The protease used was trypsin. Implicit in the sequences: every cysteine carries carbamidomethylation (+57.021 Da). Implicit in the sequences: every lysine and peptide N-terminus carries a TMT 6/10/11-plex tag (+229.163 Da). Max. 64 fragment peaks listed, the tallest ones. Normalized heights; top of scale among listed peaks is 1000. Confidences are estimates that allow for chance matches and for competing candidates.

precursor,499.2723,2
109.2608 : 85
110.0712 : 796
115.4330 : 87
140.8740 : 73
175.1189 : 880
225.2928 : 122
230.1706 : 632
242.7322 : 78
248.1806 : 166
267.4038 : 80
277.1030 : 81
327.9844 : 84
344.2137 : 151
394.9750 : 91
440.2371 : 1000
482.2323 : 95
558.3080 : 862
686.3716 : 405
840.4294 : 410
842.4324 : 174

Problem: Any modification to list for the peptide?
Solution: Negative.

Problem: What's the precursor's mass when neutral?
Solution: 996.530 Da, which is the difference m/z − 1.00728 multiplied by 2.

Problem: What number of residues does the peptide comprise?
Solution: The peptide is 7 residues long.

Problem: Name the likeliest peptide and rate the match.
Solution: NVDAGHR
Chance of being right: 0.90
Runners-up: n/a

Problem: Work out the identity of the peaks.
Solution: 175.1189 = y1 | 440.2371 = y4 | 344.2137 = b1 | 558.3080 = b3 | 686.3716 = b5 | 110.0712 = immonium H | 230.1706 = intact tag

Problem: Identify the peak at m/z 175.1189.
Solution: The ion at m/z 175.1189 is y1, corresponding to the last residue (R), charge 1+.

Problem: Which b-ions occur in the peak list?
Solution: b1, b3 and b5.